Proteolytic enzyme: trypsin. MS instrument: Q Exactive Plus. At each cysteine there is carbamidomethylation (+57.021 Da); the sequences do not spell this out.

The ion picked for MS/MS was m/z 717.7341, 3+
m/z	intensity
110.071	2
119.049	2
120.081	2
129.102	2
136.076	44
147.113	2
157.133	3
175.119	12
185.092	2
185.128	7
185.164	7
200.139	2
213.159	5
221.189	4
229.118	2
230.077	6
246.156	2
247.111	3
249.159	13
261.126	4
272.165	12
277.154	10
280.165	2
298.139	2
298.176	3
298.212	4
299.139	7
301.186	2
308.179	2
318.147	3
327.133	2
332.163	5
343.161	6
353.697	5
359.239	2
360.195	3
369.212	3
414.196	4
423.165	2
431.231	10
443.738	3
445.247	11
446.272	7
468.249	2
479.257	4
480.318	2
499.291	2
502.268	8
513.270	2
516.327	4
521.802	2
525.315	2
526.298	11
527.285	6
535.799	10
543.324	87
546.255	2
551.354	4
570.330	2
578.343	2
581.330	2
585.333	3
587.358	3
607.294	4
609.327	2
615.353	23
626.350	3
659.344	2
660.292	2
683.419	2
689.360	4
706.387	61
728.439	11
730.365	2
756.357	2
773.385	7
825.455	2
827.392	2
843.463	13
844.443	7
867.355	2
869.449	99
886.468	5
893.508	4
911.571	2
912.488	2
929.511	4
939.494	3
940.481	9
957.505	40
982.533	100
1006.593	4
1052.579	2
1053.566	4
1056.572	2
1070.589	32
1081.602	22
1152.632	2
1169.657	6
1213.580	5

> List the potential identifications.
LAIM[Oxidation]VALDNLVIYYPSLAR
Posterior probability: 99%

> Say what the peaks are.
imm Y: 136.076
a2: 157.133
y1: 175.119
int PS: 185.092
b2: 185.128
int LV-CO: 185.164
int LV: 213.159
int LD: 229.118
int DN: 230.077
y2: 246.156
int M[Oxidation]V: 247.111
int IY-CO: 249.159
int IM[Oxidation]: 261.126
y5 2+: 272.165
int IY: 277.154
int PSL-H2O: 280.165
int PSL: 298.176
b3: 298.212
int YY-CO: 299.139
int M[Oxidation]VA: 318.147
int YY: 327.133
int AIM[Oxidation]: 332.163
int LDN: 343.161
y6 2+: 353.697
y3: 359.239
int IM[Oxidation]V: 360.195
int PSLA: 369.212
int ALDN: 414.196
int AIM[Oxidation]V: 431.231
b4: 445.247
y4: 446.272
b5-CH4SO: 480.318
y5-H2O: 525.315
y5: 543.324
b6-CH4SO: 551.354
a6: 587.358
b6: 615.353
y6-NH3: 689.360
y6: 706.387
b7: 728.439
b8-H2O: 825.455
b8: 843.463
y7: 869.449
b9-CH4SO: 893.508
a9: 929.511
b9-H2O: 939.494
b9-NH3: 940.481
b9: 957.505
y8: 982.533
b10-CH4SO: 1006.593
b10-H2O: 1052.579
b10-NH3: 1053.566
b10: 1070.589
y9: 1081.602
b11-NH3: 1152.632
b11: 1169.657

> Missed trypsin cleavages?
No missed sites.

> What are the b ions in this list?
b2, b3, b4, b6, b7, b8, b9, b10 and b11.